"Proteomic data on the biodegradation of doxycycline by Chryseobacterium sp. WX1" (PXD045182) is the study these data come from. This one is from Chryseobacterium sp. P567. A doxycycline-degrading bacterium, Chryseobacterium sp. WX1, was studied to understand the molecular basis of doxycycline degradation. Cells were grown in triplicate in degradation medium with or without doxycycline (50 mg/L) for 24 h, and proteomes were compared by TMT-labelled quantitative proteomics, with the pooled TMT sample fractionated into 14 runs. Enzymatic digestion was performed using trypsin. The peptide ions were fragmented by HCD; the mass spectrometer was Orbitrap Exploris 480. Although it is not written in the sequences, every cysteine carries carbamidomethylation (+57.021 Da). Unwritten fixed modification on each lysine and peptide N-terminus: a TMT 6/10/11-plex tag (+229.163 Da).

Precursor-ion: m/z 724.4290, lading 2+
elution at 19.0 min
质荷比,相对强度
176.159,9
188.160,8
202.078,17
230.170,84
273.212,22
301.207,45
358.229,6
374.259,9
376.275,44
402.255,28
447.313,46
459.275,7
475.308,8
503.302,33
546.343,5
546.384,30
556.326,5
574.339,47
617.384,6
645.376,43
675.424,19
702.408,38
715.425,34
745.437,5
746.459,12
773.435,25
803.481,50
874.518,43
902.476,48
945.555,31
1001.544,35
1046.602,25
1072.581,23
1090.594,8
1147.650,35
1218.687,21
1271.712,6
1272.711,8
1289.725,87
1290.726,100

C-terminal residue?
K = lysine.

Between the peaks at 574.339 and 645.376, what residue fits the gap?
Subtraction gives 71.037, which matches the residue mass of alanine (A) (71.037).

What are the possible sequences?
ATTAAGAEVAK (99%)

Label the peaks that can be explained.
376.275 [y1], 447.313 [y2], 546.384 [y3], 675.424 [y4], 746.459 [y5], 803.481 [y6], 874.518 [y7], 945.555 [y8], 1046.602 [y9], 1147.650 [y10], 301.207 [b1], 402.255 [b2], 503.302 [b3], 574.339 [b4], 645.376 [b5], 773.435 [b7], 902.476 [b8], 1001.544 [b9], 1072.581 [b10], 556.326 [b4-18], 273.212 [a1], 374.259 [a2], 475.308 [a3], 546.343 [a4], 617.384 [a5], 745.437 [a7], 715.425 [p-18^2], 230.170 [tag ion]